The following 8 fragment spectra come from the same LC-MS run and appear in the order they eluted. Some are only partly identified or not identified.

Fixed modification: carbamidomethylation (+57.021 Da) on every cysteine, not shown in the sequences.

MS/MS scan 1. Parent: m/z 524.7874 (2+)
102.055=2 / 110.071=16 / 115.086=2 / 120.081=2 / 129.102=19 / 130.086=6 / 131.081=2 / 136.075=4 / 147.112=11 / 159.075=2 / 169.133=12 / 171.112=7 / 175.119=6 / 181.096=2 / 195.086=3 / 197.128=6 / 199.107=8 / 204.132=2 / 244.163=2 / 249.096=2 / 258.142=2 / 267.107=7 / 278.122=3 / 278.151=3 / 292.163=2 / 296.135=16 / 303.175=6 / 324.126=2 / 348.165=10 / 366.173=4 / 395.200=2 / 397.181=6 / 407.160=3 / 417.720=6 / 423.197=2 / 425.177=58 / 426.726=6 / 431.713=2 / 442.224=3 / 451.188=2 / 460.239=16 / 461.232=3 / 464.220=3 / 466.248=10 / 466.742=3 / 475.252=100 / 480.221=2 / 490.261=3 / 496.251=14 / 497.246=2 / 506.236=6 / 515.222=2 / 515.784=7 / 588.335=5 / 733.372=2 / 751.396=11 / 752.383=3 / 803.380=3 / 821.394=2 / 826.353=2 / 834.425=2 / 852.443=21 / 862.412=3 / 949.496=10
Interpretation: VPTYKPSEK
Confidence: 99%
Lower-ranked matches: none close
Modifications: none; Elemental formula: C48H77N11O15; Precursor error: +0.2 ppm; Backbone bonds with an ion: 6 of 8; Stretches of unproven order: P6-E8
Matched peaks:
102.055=2 [Imm-E] / 110.071=16 [unknown] / 115.086=2 [unknown] / 120.081=2 [unknown] / 129.102=19 [y1-H2O] / 130.086=6 [y1-NH3] / 131.081=2 [unknown] / 136.075=4 [Imm-Y] / 147.112=11 [y1] / 159.075=2 [unknown] / 169.133=12 [a2] / 171.112=7 [int(PT-CO)] / 175.119=6 [unknown] / 181.096=2 [int(PT-H2O)] / 195.086=3 [unknown] / 197.128=6 [b2] / 199.107=8 [int(PT)] / 204.132=2 [unknown] / 244.163=2 [unknown] / 249.096=2 [unknown] / 258.142=2 [y2-H2O] / 267.107=7 [unknown] / 278.122=3 [unknown] / 278.151=3 [unknown] / 292.163=2 [int(YK)] / 296.135=16 [unknown] / 303.175=6 [unknown] / 324.126=2 [unknown] / 348.165=10 [unknown] / 366.173=4 [unknown] / 395.200=2 [unknown] / 397.181=6 [unknown] / 407.160=3 [unknown] / 417.720=6 [y7-H2O^2+] / 423.197=2 [unknown] / 425.177=58 [unknown] / 426.726=6 [y7^2+] / 431.713=2 [unknown] / 442.224=3 [y4-H2O] / 451.188=2 [unknown] / 460.239=16 [y4] / 461.232=3 [unknown] / 464.220=3 [unknown] / 466.248=10 [y8-H2O^2+] / 466.742=3 [y8-NH3^2+] / 475.252=100 [y8^2+] / 480.221=2 [unknown] / 490.261=3 [unknown] / 496.251=14 [unknown] / 497.246=2 [unknown] / 506.236=6 [unknown] / 515.222=2 [unknown] / 515.784=7 [precursor-H2O^2+] / 588.335=5 [y5] / 733.372=2 [unknown] / 751.396=11 [y6] / 752.383=3 [unknown] / 803.380=3 [unknown] / 821.394=2 [unknown] / 826.353=2 [unknown] / 834.425=2 [unknown] / 852.443=21 [y7] / 862.412=3 [unknown] / 949.496=10 [y8]

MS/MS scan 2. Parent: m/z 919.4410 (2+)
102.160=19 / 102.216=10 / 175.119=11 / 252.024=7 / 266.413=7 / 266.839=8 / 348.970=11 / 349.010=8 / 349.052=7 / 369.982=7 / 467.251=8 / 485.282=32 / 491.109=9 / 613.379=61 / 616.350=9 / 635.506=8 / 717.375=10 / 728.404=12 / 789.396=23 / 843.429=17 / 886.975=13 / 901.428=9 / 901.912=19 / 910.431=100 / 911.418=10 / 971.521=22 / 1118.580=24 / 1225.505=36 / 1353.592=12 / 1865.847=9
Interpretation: EMSGSDIFKDDKPVNR
Confidence: 99%
Lower-ranked matches: none close
Modifications: none; Elemental formula: C77H124N22O28S; Precursor error: -0.1 ppm; Backbone bonds with an ion: 10 of 15; Stretches of unproven order: E1-M2, S3-G4, S5-D6, P13-N15
Matched peaks:
102.160=19 [unknown] / 102.216=10 [unknown] / 175.119=11 [y1] / 252.024=7 [unknown] / 266.413=7 [unknown] / 266.839=8 [unknown] / 348.970=11 [unknown] / 349.010=8 [unknown] / 349.052=7 [unknown] / 369.982=7 [unknown] / 467.251=8 [unknown] / 485.282=32 [y4] / 491.109=9 [unknown] / 613.379=61 [y5] / 616.350=9 [y10^2+] / 635.506=8 [unknown] / 717.375=10 [y12^2+] / 728.404=12 [y6] / 789.396=23 [y14^2+] / 843.429=17 [y7] / 886.975=13 [unknown] / 901.428=9 [unknown] / 901.912=19 [unknown] / 910.431=100 [precursor-H2O^2+] / 911.418=10 [unknown] / 971.521=22 [y8] / 1118.580=24 [y9] / 1225.505=36 [b11] / 1353.592=12 [b12] / 1865.847=9 [unknown]

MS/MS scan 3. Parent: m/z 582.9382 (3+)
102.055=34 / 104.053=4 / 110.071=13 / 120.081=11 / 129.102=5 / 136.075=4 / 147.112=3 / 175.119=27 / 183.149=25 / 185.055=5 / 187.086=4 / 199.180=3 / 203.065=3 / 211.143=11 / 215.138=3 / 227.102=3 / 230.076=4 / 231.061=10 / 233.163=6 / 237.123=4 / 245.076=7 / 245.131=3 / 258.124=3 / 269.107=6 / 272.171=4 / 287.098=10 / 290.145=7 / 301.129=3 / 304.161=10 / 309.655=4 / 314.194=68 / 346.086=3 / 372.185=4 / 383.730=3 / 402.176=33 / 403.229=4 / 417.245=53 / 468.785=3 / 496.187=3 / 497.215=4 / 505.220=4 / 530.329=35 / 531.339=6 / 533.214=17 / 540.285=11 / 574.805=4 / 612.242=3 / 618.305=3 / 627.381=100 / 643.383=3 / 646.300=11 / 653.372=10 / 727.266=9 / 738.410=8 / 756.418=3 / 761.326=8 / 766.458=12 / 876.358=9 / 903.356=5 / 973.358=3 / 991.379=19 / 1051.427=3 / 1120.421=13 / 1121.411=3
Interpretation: TYHMIDDDEPILER
Confidence: 99%
Lower-ranked matches: none close
Modifications: none; Elemental formula: C75H115N19O27S; Precursor error: -0.2 ppm; Backbone bonds with an ion: 11 of 13; Stretches of unproven order: T1-H3
Matched peaks:
102.055=34 [Imm-E] / 104.053=4 [Imm-M] / 110.071=13 [Imm-H] / 120.081=11 [unknown] / 129.102=5 [unknown] / 136.075=4 [Imm-Y] / 147.112=3 [unknown] / 175.119=27 [y1] / 183.149=25 [int(PI-CO)] / 185.055=5 [unknown] / 187.086=4 [unknown] / 199.180=3 [unknown] / 203.065=3 [int(DD-CO)] / 211.143=11 [int(PI)] / 215.138=3 [unknown] / 227.102=3 [int(EP)] / 230.076=4 [unknown] / 231.061=10 [int(DD)] / 233.163=6 [unknown] / 237.123=4 [a2] / 245.076=7 [int(DE)] / 245.131=3 [int(MI)] / 258.124=3 [unknown] / 269.107=6 [int(HM)] / 272.171=4 [unknown] / 287.098=10 [unknown] / 290.145=7 [unknown] / 301.129=3 [int(YH)] / 304.161=10 [y2] / 309.655=4 [unknown] / 314.194=68 [y5^2+] / 346.086=3 [int(DDD)] / 372.185=4 [unknown] / 383.730=3 [unknown] / 402.176=33 [b3] / 403.229=4 [unknown] / 417.245=53 [y3] / 468.785=3 [unknown] / 496.187=3 [unknown] / 497.215=4 [int(HMID)] / 505.220=4 [a4] / 530.329=35 [y4] / 531.339=6 [unknown] / 533.214=17 [b4] / 540.285=11 [unknown] / 574.805=4 [unknown] / 612.242=3 [unknown] / 618.305=3 [a5] / 627.381=100 [y5] / 643.383=3 [unknown] / 646.300=11 [b5] / 653.372=10 [unknown] / 727.266=9 [unknown] / 738.410=8 [y6-H2O] / 756.418=3 [y6] / 761.326=8 [b6] / 766.458=12 [unknown] / 876.358=9 [b7] / 903.356=5 [unknown] / 973.358=3 [unknown] / 991.379=19 [b8] / 1051.427=3 [unknown] / 1120.421=13 [b9] / 1121.411=3 [unknown]

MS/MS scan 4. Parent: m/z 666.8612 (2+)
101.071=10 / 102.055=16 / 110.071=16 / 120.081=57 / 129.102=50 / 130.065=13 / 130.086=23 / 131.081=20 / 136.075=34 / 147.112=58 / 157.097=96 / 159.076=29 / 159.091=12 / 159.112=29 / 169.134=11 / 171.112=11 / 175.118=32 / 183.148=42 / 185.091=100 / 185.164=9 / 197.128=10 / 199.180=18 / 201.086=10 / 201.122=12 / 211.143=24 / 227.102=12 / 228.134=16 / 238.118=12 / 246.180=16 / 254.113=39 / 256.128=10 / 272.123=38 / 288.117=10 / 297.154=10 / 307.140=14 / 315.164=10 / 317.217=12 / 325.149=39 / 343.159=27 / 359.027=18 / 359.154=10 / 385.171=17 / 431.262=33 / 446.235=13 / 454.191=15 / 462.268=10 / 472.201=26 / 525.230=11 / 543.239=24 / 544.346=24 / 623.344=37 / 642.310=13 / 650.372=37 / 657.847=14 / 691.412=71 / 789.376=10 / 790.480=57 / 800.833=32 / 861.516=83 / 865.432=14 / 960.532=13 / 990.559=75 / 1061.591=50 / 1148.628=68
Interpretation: SPSAEAVFINAVK
Confidence: 99%
Lower-ranked matches: none close
Modifications: none; Elemental formula: C60H97N15O19; Precursor error: -0.5 ppm; Backbone bonds with an ion: 12 of 12; Stretches of unproven order: none
Matched peaks:
101.071=10 [unknown] / 102.055=16 [Imm-E] / 110.071=16 [unknown] / 120.081=57 [Imm-F] / 129.102=50 [y1-H2O] / 130.065=13 [unknown] / 130.086=23 [y1-NH3] / 131.081=20 [int(SA-CO)] / 136.075=34 [unknown] / 147.112=58 [y1] / 157.097=96 [a2] / 159.076=29 [int(SA)] / 159.091=12 [unknown] / 159.112=29 [unknown] / 169.134=11 [unknown] / 171.112=11 [int(AV)] / 175.118=32 [unknown] / 183.148=42 [unknown] / 185.091=100 [b2] / 185.164=9 [unknown] / 197.128=10 [unknown] / 199.180=18 [unknown] / 201.086=10 [int(AE)] / 201.122=12 [unknown] / 211.143=24 [unknown] / 227.102=12 [unknown] / 228.134=16 [int(IN)] / 238.118=12 [int(PSA-H2O)] / 246.180=16 [y2] / 254.113=39 [b3-H2O] / 256.128=10 [int(PSA)] / 272.123=38 [b3] / 288.117=10 [int(SAE)] / 297.154=10 [unknown] / 307.140=14 [unknown] / 315.164=10 [a4] / 317.217=12 [y3] / 325.149=39 [b4-H2O] / 343.159=27 [b4] / 359.027=18 [unknown] / 359.154=10 [int(SAEA)] / 385.171=17 [int(PSAE)] / 431.262=33 [y4] / 446.235=13 [int(FINA)] / 454.191=15 [b5-H2O] / 462.268=10 [unknown] / 472.201=26 [b5] / 525.230=11 [b6-H2O] / 543.239=24 [b6] / 544.346=24 [y5] / 623.344=37 [y12^2+] / 642.310=13 [b7] / 650.372=37 [unknown] / 657.847=14 [unknown] / 691.412=71 [y6] / 789.376=10 [b8] / 790.480=57 [y7] / 800.833=32 [unknown] / 861.516=83 [y8] / 865.432=14 [unknown] / 960.532=13 [unknown] / 990.559=75 [y9] / 1061.591=50 [y10] / 1148.628=68 [y11]

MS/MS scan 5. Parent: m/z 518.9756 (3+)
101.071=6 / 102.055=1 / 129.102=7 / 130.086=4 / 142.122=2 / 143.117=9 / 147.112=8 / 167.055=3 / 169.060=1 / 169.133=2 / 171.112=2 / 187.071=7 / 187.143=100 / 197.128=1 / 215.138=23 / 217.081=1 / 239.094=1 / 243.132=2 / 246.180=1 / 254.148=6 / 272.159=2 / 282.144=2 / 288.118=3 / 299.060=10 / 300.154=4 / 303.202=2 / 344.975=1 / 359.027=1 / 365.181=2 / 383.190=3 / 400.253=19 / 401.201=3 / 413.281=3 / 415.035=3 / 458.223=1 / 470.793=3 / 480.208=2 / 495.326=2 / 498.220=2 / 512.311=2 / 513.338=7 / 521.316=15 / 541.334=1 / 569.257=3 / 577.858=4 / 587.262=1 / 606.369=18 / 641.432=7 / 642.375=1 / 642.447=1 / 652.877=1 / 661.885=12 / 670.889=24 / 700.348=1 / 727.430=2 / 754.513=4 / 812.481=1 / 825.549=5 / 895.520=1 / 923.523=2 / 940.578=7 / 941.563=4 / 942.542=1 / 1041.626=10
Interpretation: TLEGITDALKLPGVK
Confidence: 99%
Lower-ranked matches: none close
Modifications: none; Elemental formula: C70H123N17O22; Precursor error: +1.4 ppm; Backbone bonds with an ion: 14 of 14; Stretches of unproven order: none
Matched peaks:
101.071=6 [unknown] / 102.055=1 [Imm-E] / 129.102=7 [y1-H2O] / 130.086=4 [y1-NH3] / 142.122=2 [unknown] / 143.117=9 [int(GI-CO)] / 147.112=8 [y1] / 167.055=3 [unknown] / 169.060=1 [int(EG-H2O)] / 169.133=2 [unknown] / 171.112=2 [int(GI)] / 187.071=7 [int(EG)] / 187.143=100 [a2] / 197.128=1 [b2-H2O] / 215.138=23 [b2] / 217.081=1 [int(TD)] / 239.094=1 [unknown] / 243.132=2 [int(LE)] / 246.180=1 [y2] / 254.148=6 [int(PGV)] / 272.159=2 [int(GIT)] / 282.144=2 [int(LEG-H2O)] / 288.118=3 [int(TDA)] / 299.060=10 [unknown] / 300.154=4 [int(LEG)] / 303.202=2 [y3] / 344.975=1 [unknown] / 359.027=1 [unknown] / 365.181=2 [unknown] / 383.190=3 [b4-H2O] / 400.253=19 [y4] / 401.201=3 [b4] / 413.281=3 [y8^2+] / 415.035=3 [unknown] / 458.223=1 [unknown] / 470.793=3 [y9^2+] / 480.208=2 [unknown] / 495.326=2 [unknown] / 498.220=2 [unknown] / 512.311=2 [y10-H2O^2+] / 513.338=7 [y5] / 521.316=15 [y10^2+] / 541.334=1 [unknown] / 569.257=3 [unknown] / 577.858=4 [y11^2+] / 587.262=1 [unknown] / 606.369=18 [y12^2+] / 641.432=7 [y6] / 642.375=1 [unknown] / 642.447=1 [unknown] / 652.877=1 [unknown] / 661.885=12 [y13-H2O^2+] / 670.889=24 [y13^2+] / 700.348=1 [unknown] / 727.430=2 [y14^2+] / 754.513=4 [y7] / 812.481=1 [unknown] / 825.549=5 [y8] / 895.520=1 [unknown] / 923.523=2 [unknown] / 940.578=7 [y9] / 941.563=4 [unknown] / 942.542=1 [unknown] / 1041.626=10 [y10]

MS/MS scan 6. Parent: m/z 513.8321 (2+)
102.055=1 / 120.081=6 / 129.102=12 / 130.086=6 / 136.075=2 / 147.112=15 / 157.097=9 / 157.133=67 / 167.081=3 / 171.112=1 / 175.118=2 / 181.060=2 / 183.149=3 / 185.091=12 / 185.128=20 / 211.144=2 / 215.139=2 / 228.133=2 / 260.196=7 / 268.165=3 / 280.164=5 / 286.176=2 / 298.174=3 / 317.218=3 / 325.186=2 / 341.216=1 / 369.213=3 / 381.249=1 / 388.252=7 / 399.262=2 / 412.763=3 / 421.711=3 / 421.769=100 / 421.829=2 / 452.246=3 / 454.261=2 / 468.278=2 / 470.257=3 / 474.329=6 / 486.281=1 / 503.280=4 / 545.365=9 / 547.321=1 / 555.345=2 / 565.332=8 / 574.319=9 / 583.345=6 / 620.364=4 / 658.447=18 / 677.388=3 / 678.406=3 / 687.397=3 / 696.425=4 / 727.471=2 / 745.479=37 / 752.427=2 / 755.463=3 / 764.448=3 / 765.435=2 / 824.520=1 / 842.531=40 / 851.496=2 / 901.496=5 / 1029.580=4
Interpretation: AIPSLATLLK
Confidence: 99%
Lower-ranked matches: none close
Modifications: none; Elemental formula: C48H87N11O13; Precursor error: +1.1 ppm; Backbone bonds with an ion: 7 of 9; Stretches of unproven order: A1-I2, T7-L8
Matched peaks:
102.055=1 [unknown] / 120.081=6 [unknown] / 129.102=12 [y1-H2O] / 130.086=6 [y1-NH3] / 136.075=2 [unknown] / 147.112=15 [y1] / 157.097=9 [int(PS-CO)] / 157.133=67 [a2] / 167.081=3 [int(PS-H2O)] / 171.112=1 [unknown] / 175.118=2 [unknown] / 181.060=2 [unknown] / 183.149=3 [int(IP-CO)] / 185.091=12 [int(PS)] / 185.128=20 [b2] / 211.144=2 [int(IP)] / 215.139=2 [int(TL)] / 228.133=2 [unknown] / 260.196=7 [y2] / 268.165=3 [int(LAT-H2O)] / 280.164=5 [int(IPS-H2O)] / 286.176=2 [int(LAT)] / 298.174=3 [int(IPS)] / 317.218=3 [unknown] / 325.186=2 [unknown] / 341.216=1 [a4] / 369.213=3 [b4] / 381.249=1 [unknown] / 388.252=7 [unknown] / 399.262=2 [int(LATL)] / 412.763=3 [y8-H2O^2+] / 421.711=3 [unknown] / 421.769=100 [y8^2+] / 421.829=2 [unknown] / 452.246=3 [unknown] / 454.261=2 [unknown] / 468.278=2 [unknown] / 470.257=3 [int(PSLAT)] / 474.329=6 [y4] / 486.281=1 [unknown] / 503.280=4 [unknown] / 545.365=9 [y5] / 547.321=1 [unknown] / 555.345=2 [unknown] / 565.332=8 [unknown] / 574.319=9 [unknown] / 583.345=6 [int(PSLATL)] / 620.364=4 [unknown] / 658.447=18 [y6] / 677.388=3 [unknown] / 678.406=3 [unknown] / 687.397=3 [unknown] / 696.425=4 [unknown] / 727.471=2 [y7-H2O] / 745.479=37 [y7] / 752.427=2 [unknown] / 755.463=3 [unknown] / 764.448=3 [unknown] / 765.435=2 [unknown] / 824.520=1 [y8-H2O] / 842.531=40 [y8] / 851.496=2 [unknown] / 901.496=5 [unknown] / 1029.580=4 [unknown]

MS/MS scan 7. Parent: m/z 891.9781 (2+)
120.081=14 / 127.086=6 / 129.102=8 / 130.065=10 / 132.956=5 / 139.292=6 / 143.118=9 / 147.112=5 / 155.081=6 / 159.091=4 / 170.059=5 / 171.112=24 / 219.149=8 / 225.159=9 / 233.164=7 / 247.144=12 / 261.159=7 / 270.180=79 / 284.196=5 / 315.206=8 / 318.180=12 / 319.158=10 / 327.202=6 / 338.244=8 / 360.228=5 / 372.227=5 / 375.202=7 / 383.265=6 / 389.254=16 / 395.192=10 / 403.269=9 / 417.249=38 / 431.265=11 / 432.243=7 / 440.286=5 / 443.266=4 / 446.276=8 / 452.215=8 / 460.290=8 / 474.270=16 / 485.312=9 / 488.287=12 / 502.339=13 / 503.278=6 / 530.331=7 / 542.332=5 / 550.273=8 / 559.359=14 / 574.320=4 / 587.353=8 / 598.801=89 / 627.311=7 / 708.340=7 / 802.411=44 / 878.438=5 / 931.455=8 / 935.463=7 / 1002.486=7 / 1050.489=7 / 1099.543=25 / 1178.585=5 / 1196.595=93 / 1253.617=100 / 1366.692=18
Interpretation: GIVFLGPPAEPMAALGDK
Confidence: 99%
Lower-ranked matches: none close
Modifications: none; Elemental formula: C82H131N19O23S; Precursor error: +1.7 ppm; Backbone bonds with an ion: 14 of 17; Protein match: Uncharacterized protein (AXG93_399s1250, A0A176WL04); Location: 143-160; Stretches of unproven order: G1-I2, P11-M12, G16-D17
Matched peaks:
120.081=14 [Imm-F] / 127.086=6 [int(GP-CO)] / 129.102=8 [y1-H2O] / 130.065=10 [unknown] / 132.956=5 [unknown] / 139.292=6 [unknown] / 143.118=9 [a2] / 147.112=5 [y1] / 155.081=6 [int(GP)] / 159.091=4 [unknown] / 170.059=5 [unknown] / 171.112=24 [b2] / 219.149=8 [int(VF-CO)] / 225.159=9 [unknown] / 233.164=7 [int(FL-CO)] / 247.144=12 [int(VF)] / 261.159=7 [int(FL)] / 270.180=79 [b3] / 284.196=5 [unknown] / 315.206=8 [unknown] / 318.180=12 [int(FLG)] / 319.158=10 [y3] / 327.202=6 [unknown] / 338.244=8 [unknown] / 360.228=5 [int(IVF)] / 372.227=5 [unknown] / 375.202=7 [unknown] / 383.265=6 [unknown] / 389.254=16 [a4] / 395.192=10 [int(PPAE)] / 403.269=9 [unknown] / 417.249=38 [b4] / 431.265=11 [unknown] / 432.243=7 [y4] / 440.286=5 [unknown] / 443.266=4 [unknown] / 446.276=8 [unknown] / 452.215=8 [unknown] / 460.290=8 [unknown] / 474.270=16 [unknown] / 485.312=9 [unknown] / 488.287=12 [unknown] / 502.339=13 [a5] / 503.278=6 [y5] / 530.331=7 [b5] / 542.332=5 [unknown] / 550.273=8 [y11^2+] / 559.359=14 [a6] / 574.320=4 [y6] / 587.353=8 [b6] / 598.801=89 [y12^2+] / 627.311=7 [y13^2+] / 708.340=7 [unknown] / 802.411=44 [y8] / 878.438=5 [unknown] / 931.455=8 [y9] / 935.463=7 [unknown] / 1002.486=7 [y10] / 1050.489=7 [unknown] / 1099.543=25 [y11] / 1178.585=5 [y12-H2O] / 1196.595=93 [y12] / 1253.617=100 [y13] / 1366.692=18 [y14]

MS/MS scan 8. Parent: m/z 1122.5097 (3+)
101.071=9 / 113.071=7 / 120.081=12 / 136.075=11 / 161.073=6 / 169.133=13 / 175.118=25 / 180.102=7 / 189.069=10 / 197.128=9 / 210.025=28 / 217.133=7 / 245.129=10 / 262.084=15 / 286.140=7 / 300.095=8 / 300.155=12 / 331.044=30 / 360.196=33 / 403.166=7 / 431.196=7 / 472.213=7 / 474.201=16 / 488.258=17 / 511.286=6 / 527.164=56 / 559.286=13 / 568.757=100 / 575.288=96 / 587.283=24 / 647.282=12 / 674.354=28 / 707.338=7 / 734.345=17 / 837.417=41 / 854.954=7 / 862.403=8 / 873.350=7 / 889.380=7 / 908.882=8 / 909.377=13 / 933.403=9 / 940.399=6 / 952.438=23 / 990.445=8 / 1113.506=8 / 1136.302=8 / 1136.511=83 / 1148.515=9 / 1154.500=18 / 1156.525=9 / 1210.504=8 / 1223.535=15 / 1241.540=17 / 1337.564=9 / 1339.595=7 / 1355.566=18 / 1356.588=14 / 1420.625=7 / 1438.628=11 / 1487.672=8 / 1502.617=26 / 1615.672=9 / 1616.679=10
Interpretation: GMVDALFQGATGMGTQNAIM[Oxidation]NSW[Oxidation]DYVSQGQR
Confidence: 65%
Lower-ranked matches: GMVDALFQGATGM[Oxidation]GTQNAIM[Oxidation]NSWDYVSQGQR, probability 30%
The doubt is over which residue is modified.
Matched peaks (first sequence):
101.071=9 [Imm-Q] / 113.071=7 [unknown] / 120.081=12 [Imm-F] / 136.075=11 [Imm-Y] / 161.073=6 [a2] / 169.133=13 [unknown] / 175.118=25 [y1] / 180.102=7 [unknown] / 189.069=10 [b2] / 197.128=9 [unknown] / 210.025=28 [unknown] / 217.133=7 [unknown] / 245.129=10 [unknown] / 262.084=15 [int(M[Oxidation]N)] / 286.140=7 [int(VDA)] / 300.095=8 [unknown] / 300.155=12 [int(DAL)] / 331.044=30 [unknown] / 360.196=33 [y3] / 403.166=7 [b4] / 431.196=7 [unknown] / 472.213=7 [unknown] / 474.201=16 [b5] / 488.258=17 [y4] / 511.286=6 [unknown] / 527.164=56 [unknown] / 559.286=13 [a6] / 568.757=100 [y9-H2O^2+] / 575.288=96 [y5] / 587.283=24 [b6] / 647.282=12 [unknown] / 674.354=28 [y6] / 707.338=7 [unknown] / 734.345=17 [b7] / 837.417=41 [y7] / 854.954=7 [unknown] / 862.403=8 [b8] / 873.350=7 [unknown] / 889.380=7 [unknown] / 908.882=8 [unknown] / 909.377=13 [unknown] / 933.403=9 [unknown] / 940.399=6 [unknown] / 952.438=23 [y8] / 990.445=8 [unknown] / 1113.506=8 [unknown] / 1136.302=8 [unknown] / 1136.511=83 [y9-H2O] / 1148.515=9 [b12] / 1154.500=18 [y9] / 1156.525=9 [unknown] / 1210.504=8 [unknown] / 1223.535=15 [y10-H2O] / 1241.540=17 [y10] / 1337.564=9 [y11-H2O] / 1339.595=7 [unknown] / 1355.566=18 [y11] / 1356.588=14 [unknown] / 1420.625=7 [b15-NH3] / 1438.628=11 [y12-CH4SO] / 1487.672=8 [unknown] / 1502.617=26 [y12] / 1615.672=9 [unknown] / 1616.679=10 [unknown]

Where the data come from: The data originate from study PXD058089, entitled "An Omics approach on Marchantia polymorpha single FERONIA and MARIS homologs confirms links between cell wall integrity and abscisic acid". The origin of the sample is Marchantia polymorpha. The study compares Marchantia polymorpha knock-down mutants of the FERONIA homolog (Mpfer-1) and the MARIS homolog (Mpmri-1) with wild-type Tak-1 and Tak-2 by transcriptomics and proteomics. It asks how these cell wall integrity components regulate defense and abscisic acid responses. Thalli with rhizoids ground, urea/DTT extraction, chloroform-methanol precipitation, trypsin digest; pooled library SCX StageTip fractionation; EASY-nLC 1200 C18 nanoLC, Q Exactive Plus, data-dependent Top15 HCD. Digestion: trypsin. Fragment spectra were generated by HCD and measured on Q Exactive Plus.